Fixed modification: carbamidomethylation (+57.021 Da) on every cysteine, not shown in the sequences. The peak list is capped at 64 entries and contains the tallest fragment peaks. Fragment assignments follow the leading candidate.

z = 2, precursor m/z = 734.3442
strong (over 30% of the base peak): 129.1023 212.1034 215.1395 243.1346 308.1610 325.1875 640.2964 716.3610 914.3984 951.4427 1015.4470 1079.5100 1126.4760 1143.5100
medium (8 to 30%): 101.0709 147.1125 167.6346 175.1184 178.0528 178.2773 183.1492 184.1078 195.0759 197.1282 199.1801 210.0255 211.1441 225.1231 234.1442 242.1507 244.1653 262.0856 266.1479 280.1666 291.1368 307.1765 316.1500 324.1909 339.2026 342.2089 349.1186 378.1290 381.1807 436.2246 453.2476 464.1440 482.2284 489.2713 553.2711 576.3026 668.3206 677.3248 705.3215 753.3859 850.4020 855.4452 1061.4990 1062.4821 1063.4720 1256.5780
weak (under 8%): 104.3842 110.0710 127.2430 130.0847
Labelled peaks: no assignments
Likeliest peptide: no peptide assigned
Measured neutral mass: 1466.674 Da

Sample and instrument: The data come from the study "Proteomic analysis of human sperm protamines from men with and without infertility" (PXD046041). This sample is of Homo sapiens origin. Hypotonic sperm lysis, reduction/alkylation, HCl acid extraction and TCA precipitation of protamines; SDS-PAGE protamine 1/2 bands digested with trypsin, chymotrypsin or elastase; nanoLC C18 30 min gradient, Orbitrap Fusion Lumos data-dependent MS/MS. Conditions of this sample: material: sperm; extract: acid-extracted protamines, gel bands of protamine 1 and 2. Proteins were proteolysed with trypsin. Instrument | Orbitrap Fusion Lumos.